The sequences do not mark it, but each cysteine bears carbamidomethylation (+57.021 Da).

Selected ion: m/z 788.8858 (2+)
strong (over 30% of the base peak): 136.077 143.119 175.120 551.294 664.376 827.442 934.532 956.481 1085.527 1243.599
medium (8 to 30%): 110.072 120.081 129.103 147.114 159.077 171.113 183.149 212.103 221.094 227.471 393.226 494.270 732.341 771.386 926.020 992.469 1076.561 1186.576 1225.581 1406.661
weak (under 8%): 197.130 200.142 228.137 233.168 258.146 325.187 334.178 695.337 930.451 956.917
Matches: {"GLYGTEEYIGTFAR": "99%"}
Chemical formula: C72H105N17O23; Theoretical neutral mass: 1575.7569 Da; Error: +0.1 ppm; Explained intensity: 68%; Bond coverage: 11 of 13; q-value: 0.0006; Stretches of unproven order: G1-L2, F12-A13
Annotated peaks:
* 120.081 = immonium F
* 136.077 = immonium Y
* 143.119 = a(2)
* 159.077 = internal GT
* 171.113 = b(2)
* 175.120 = y(1)
* 221.094 = internal YG
* 334.178 = b(3)
* 393.226 = y(3)
* 494.270 = y(4)
* 551.294 = y(5)
* 664.376 = y(6)
* 827.442 = y(7)
* 956.481 = y(8)
* 1085.527 = y(9)
* 1186.576 = y(10)
* 1225.581 = y(11)-H2O
* 1243.599 = y(11)
* 1406.661 = y(12)

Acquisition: The proteins had been digested by trypsin. The spectra come from Q Exactive HF, and fragmentation was by HCD.